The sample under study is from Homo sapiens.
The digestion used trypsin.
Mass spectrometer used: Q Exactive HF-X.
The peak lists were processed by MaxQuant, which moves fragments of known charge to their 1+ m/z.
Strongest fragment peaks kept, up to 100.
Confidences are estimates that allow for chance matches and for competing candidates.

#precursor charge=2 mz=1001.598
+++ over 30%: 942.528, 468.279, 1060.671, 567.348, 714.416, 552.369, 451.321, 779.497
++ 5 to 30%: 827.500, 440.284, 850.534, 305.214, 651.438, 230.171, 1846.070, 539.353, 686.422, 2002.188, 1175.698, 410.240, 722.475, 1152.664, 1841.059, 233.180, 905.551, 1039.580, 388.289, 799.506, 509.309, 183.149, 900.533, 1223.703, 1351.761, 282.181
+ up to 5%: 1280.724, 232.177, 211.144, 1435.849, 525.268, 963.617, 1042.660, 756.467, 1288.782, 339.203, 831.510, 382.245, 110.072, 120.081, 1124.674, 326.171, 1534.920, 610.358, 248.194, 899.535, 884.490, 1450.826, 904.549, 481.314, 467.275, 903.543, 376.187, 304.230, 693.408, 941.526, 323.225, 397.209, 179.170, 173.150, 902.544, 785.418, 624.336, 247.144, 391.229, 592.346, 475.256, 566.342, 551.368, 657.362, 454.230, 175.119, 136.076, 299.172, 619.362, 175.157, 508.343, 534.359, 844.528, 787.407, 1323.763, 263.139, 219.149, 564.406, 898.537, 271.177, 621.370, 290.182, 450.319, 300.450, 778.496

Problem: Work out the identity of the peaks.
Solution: 451.321 (y1); 552.369 (y2); 651.438 (y3); 722.475 (y4); 779.497 (y5); 850.534 (y6); 963.617 (y7); 1060.671 (y8); 1175.698 (y9); 1288.782 (y10); 1435.849 (y11); 1534.920 (y12); 468.279 (b1); 567.348 (b2); 714.416 (b3); 827.500 (b4); 942.528 (b5); 1039.580 (b6); 1152.664 (b7); 1223.703 (b8); 1280.724 (b9); 1351.761 (b10); 1450.826 (b11); 534.359 (y2-H2O); 1042.660 (y8-H2O); 440.284 (a1); 539.353 (a2); 686.422 (a3); 799.506 (a4); 1124.674 (a7); 1323.763 (a10); 2002.188 (p); 183.149 (internal-PL-CO); 211.144 (internal-PL); 219.149 (internal-VF-CO); 247.144 (internal-VF); 282.181 (internal-PLA); 299.172 (internal-AGAV); 326.171 (internal-LDP); 339.203 (internal-PLAG); 376.187 (internal-FLD); 397.209 (internal-DPLA); 410.240 (internal-PLAGA); 475.256 (internal-VFLD); 509.309 (internal-PLAGAV); 120.081 (imm F); 136.076 (imm Y); 305.214 (cleaved tag)

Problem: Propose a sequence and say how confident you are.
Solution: [+304.2071]-YVFLDPLAGAVTK[+304.2071] (99%)

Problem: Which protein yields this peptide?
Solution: WASH complex subunit 1 (WASHC1, A8K0Z3), residues 186 to 198 (other genes whose proteins hold it: 4).

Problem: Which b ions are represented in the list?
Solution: b1, b2, b3, b4, b5, b6, b7, b8, b9, b10 and b11.